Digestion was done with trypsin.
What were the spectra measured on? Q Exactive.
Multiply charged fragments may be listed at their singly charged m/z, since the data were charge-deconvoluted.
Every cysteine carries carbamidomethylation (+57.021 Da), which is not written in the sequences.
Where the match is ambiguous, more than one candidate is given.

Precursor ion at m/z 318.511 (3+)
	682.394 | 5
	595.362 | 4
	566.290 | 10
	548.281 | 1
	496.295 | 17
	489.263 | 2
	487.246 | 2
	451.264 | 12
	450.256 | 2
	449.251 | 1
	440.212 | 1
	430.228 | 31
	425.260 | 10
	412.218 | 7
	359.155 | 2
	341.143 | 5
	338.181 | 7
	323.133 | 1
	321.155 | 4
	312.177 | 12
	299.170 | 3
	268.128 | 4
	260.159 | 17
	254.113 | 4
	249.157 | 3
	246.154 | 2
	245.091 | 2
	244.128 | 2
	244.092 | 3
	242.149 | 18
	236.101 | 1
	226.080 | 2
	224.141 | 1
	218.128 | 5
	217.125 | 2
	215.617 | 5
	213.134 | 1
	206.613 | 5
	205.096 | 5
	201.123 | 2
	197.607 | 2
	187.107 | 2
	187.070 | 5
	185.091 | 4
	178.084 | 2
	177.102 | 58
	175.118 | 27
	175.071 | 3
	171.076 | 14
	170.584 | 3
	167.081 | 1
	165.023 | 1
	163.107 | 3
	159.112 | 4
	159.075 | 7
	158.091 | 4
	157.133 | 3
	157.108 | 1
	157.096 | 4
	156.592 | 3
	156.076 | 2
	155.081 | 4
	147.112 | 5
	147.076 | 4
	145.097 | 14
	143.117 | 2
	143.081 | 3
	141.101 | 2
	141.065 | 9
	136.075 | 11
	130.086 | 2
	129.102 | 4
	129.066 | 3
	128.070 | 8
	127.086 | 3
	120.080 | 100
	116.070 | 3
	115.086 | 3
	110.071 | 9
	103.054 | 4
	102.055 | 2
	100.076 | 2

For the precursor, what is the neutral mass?
952.511 Da [(m/z − 1.00728) × 3].

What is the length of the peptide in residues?
Number of residues: 9.

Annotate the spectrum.
175.118 [y1+] | 496.295 [y4+] | 312.177 [y2+] | 425.260 [y3+] | 110.071 [Imm-H] | 341.143 [b4-H2O+] | 682.394 [y6+] | 157.096 [a2+] | 185.091 [b2+] | 158.091 [y1-NH3+] | 595.362 [y5+] | 254.113 [b3-H2O+] | 156.592 [y2++] | 359.155 [b4+] | 244.128 [a3+] | 167.081 [b2-H2O+] | 440.212 [b5-H2O+] | 157.108 [y1-H2O+] | 213.134 [y3++]

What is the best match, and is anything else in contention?
PSSSVALHR
Confidence: 99%
Other contenders: none found

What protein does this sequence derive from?
26S proteasome regulatory subunit 6B homolog (DASC09_022600, A0AAV5QKA2, Saccharomycopsis crataegensis), residues 128 to 136.

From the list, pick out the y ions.
y1, y2, y3, y4, y5 and y6.